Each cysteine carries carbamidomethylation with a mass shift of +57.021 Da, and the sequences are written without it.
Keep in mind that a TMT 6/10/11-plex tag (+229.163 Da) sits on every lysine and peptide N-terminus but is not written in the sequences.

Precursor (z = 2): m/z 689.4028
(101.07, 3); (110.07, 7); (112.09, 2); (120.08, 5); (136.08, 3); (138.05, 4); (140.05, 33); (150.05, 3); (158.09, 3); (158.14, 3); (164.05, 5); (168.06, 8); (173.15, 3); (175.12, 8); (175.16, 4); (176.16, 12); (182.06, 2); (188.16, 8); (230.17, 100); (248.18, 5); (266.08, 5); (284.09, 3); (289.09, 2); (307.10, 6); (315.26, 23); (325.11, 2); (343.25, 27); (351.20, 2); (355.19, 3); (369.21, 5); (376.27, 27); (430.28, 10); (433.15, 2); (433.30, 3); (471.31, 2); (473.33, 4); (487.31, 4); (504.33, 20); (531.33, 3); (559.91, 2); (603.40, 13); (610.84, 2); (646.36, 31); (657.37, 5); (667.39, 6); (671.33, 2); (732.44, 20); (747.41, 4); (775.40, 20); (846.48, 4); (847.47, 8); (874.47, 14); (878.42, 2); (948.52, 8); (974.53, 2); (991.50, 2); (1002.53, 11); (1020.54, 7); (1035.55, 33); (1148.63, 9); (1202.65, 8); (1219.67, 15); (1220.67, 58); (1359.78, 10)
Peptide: ISTDEVQK
Assignment confidence: secure, 99%
Other contenders: -
Formula: C54[13C]8H106N12[15N]2O20
Calculated mass: 1376.7917 Da
Mass error: -0.5 ppm
Share of listed intensity explained: 58%
Cleavages seen: 7 of 7
Protein: Uncharacterized protein (NEMVEDRAFT_v1g198360, A7RKB3)
Species: Nematostella vectensis
Precursor neutral mass: 1376.791 Da
Residues whose order the peaks leave open: none
Annotation:
(101.07, 3) imm Q; (110.07, 7) unassigned; (112.09, 2) unassigned; (120.08, 5) unassigned; (136.08, 3) unassigned; (138.05, 4) unassigned; (140.05, 33) unassigned; (150.05, 3) unassigned; (158.09, 3) unassigned; (158.14, 3) unassigned; (164.05, 5) unassigned; (168.06, 8) unassigned; (173.15, 3) unassigned; (175.12, 8) unassigned; (175.16, 4) unassigned; (176.16, 12) unassigned; (182.06, 2) unassigned; (188.16, 8) unassigned; (230.17, 100) tag ion; (248.18, 5) unassigned; (266.08, 5) unassigned; (284.09, 3) unassigned; (289.09, 2) unassigned; (307.10, 6) unassigned; (315.26, 23) a1; (325.11, 2) unassigned; (343.25, 27) b1; (351.20, 2) unassigned; (355.19, 3) unassigned; (369.21, 5) unassigned; (376.27, 27) y1; (430.28, 10) b2; (433.15, 2) int(STDE); (433.30, 3) unassigned; (471.31, 2) unassigned; (473.33, 4) unassigned; (487.31, 4) y2-NH3; (504.33, 20) y2; (531.33, 3) b3; (559.91, 2) unassigned; (603.40, 13) y3; (610.84, 2) unassigned; (646.36, 31) b4; (657.37, 5) unassigned; (667.39, 6) unassigned; (671.33, 2) unassigned; (732.44, 20) y4; (747.41, 4) a5; (775.40, 20) b5; (846.48, 4) a6; (847.47, 8) y5; (874.47, 14) b6; (878.42, 2) unassigned; (948.52, 8) y6; (974.53, 2) a7; (991.50, 2) unassigned; (1002.53, 11) b7; (1020.54, 7) unassigned; (1035.55, 33) y7; (1148.63, 9) unassigned; (1202.65, 8) unassigned; (1219.67, 15) unassigned; (1220.67, 58) unassigned; (1359.78, 10) unassigned

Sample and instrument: The sample derives from Nematostella vectensis. Sample conditions: material: decellularized mesoglea (extracellular matrix). Cleaved with trypsin. Instrument | Q Exactive.